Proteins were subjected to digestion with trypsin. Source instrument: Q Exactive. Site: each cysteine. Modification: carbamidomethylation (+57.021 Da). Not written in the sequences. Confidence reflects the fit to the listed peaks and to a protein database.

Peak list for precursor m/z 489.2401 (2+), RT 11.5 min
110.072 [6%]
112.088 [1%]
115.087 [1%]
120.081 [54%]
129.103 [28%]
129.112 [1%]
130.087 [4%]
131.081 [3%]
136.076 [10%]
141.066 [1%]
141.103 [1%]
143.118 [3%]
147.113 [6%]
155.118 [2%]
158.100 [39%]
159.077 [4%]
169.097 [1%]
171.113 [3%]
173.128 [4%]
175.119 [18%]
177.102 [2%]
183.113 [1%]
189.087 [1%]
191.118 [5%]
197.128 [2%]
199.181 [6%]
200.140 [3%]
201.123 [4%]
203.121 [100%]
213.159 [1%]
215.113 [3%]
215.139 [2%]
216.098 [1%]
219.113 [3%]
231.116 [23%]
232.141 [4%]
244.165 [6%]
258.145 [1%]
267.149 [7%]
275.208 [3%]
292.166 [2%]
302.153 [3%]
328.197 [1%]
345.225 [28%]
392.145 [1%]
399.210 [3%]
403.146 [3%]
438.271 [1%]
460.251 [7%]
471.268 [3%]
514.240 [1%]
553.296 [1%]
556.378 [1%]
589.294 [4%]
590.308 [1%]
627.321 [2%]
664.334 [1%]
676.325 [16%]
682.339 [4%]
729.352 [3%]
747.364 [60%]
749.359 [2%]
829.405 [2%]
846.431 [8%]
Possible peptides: {"MVASEDIGR": "99%"}
Modified residues: none; Mass error: +0.9 ppm; Matched intensity: 57%; Order taken from the database: none
Assigned peaks:
- 175.119: y1
- 232.141: y2
- 345.225: y3
- 460.251: y4
- 589.294: y5
- 676.325: y6
- 747.364: y7
- 846.431: y8
- 231.116: b2
- 302.153: b3
- 215.113: y2-NH3
- 328.197: y3-NH3
- 729.352: y7-H2O
- 829.405: y8-NH3
- 203.121: a2
- 131.081: AS-CO internal
- 141.066: AS-H2O internal
- 143.118: VA-CO internal
- 159.077: AS internal
- 171.113: VA internal
- 258.145: VAS internal
- 403.146: ASED internal
- 112.088: imm(R-NH3)
- 129.112: imm(R)